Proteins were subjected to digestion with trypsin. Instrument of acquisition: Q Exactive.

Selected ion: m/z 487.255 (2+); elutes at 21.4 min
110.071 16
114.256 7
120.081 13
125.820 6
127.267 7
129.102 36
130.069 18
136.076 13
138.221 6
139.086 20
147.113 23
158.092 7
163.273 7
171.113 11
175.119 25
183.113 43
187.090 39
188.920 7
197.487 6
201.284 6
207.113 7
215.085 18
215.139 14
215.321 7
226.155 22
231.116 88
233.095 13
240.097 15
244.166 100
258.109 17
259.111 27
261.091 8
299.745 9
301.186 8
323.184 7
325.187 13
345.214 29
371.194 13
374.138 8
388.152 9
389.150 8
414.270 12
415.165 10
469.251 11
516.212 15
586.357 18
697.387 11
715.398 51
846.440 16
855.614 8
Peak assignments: y1 +K at 147.113, y2 +P at 244.166, y3 +T at 345.214, y5 +QL at 586.357, y6 +E at 715.398, y7 +M at 846.440, b2 +(+26.02)-TM at 259.111, b3 +E at 388.152, b4 +Q at 516.212, y1-H2O at 129.102, y2-H2O at 226.155, y6-H2O at 697.387, a2 at 231.116, internal LT at 215.139, internal ME-CO at 233.095, internal EQ-H2O at 240.097, internal EQ at 258.109, internal ME at 261.091, internal EQL at 371.194, internal MEQ at 389.150
ID: (+26.02)-TMEQLTPK - probable, 85%; or anything else - outside chance, 15%
PTMs: an acetaldehyde adduct on the N-terminus; Monoisotopic mass: 972.4950 Da; Explained intensity: 59%; Residues the ladder does not order: none